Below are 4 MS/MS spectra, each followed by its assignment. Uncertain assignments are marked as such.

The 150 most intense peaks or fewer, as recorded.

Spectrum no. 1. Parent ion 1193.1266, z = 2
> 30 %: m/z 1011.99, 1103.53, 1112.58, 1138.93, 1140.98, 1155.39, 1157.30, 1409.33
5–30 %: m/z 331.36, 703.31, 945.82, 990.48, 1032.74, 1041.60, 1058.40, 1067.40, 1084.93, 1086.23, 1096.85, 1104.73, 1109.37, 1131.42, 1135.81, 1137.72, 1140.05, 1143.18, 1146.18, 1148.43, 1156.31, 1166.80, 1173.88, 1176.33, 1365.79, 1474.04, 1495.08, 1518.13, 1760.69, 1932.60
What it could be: no reliable match

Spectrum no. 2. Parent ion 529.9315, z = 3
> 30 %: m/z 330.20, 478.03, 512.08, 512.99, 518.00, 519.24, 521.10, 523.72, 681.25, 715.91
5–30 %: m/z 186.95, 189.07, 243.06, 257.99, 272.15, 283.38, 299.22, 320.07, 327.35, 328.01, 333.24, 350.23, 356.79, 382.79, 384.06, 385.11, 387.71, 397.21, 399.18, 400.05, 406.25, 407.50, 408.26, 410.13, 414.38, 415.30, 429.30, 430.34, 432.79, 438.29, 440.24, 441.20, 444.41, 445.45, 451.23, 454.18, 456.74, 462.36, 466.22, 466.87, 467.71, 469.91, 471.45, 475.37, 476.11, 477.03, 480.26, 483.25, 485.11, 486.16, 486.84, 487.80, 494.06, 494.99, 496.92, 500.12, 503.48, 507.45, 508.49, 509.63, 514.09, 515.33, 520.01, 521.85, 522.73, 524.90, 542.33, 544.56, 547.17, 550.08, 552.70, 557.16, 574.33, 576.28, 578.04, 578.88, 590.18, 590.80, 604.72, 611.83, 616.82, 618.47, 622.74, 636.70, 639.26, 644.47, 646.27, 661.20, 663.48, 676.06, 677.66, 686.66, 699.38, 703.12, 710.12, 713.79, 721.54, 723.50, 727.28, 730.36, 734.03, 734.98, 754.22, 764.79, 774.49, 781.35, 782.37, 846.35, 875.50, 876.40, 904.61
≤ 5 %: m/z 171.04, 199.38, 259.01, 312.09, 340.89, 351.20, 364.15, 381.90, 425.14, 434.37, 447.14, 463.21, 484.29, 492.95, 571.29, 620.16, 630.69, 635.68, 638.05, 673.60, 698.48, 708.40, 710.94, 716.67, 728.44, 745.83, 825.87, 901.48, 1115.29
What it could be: unassigned

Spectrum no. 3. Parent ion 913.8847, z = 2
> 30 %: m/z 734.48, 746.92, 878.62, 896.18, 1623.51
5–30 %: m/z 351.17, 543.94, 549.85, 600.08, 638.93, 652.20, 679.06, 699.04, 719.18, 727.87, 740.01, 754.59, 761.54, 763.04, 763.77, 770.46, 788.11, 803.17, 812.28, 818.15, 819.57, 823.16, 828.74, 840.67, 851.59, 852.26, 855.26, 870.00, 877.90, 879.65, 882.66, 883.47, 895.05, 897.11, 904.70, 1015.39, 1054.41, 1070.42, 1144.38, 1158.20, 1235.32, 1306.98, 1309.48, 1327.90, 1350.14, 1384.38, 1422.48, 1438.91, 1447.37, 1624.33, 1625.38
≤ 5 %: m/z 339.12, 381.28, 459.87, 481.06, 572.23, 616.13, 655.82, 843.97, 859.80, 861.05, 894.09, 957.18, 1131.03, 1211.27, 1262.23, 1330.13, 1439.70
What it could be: unidentified

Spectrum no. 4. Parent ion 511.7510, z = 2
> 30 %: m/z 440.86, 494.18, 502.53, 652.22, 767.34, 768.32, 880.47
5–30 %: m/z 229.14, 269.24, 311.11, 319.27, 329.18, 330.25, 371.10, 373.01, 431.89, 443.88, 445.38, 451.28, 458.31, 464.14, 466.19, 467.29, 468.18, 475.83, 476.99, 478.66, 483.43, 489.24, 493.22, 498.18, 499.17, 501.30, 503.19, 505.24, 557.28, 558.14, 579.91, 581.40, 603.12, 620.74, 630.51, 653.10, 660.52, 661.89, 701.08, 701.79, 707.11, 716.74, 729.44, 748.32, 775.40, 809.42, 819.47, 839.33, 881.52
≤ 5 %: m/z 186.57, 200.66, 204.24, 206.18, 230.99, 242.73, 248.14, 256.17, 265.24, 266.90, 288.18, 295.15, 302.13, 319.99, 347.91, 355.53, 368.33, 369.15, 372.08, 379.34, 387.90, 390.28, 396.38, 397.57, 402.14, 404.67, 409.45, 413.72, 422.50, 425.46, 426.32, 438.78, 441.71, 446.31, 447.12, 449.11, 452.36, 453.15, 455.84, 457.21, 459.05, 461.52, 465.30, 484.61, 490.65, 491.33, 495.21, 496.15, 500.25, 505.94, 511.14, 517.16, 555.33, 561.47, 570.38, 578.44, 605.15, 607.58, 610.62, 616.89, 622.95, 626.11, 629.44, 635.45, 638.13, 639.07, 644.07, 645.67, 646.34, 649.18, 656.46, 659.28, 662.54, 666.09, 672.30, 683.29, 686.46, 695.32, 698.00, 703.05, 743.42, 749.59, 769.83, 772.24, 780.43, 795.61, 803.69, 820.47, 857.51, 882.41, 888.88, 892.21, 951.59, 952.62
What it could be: not identified

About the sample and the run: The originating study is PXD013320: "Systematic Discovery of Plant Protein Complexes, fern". organism=Ceratopteris richardii. Frozen fronds powdered, extracted in Tris/NaCl/NP40 buffer, fractionated by SEC (BioSep SEC-s4000), SP3 bead digestion with trypsin, C18 desalting, Orbitrap Fusion data-dependent CID, 75 min gradient. Enzyme: trypsin. Mass spectrometer: Orbitrap Fusion. Fragment tolerance: 0.5 m/z.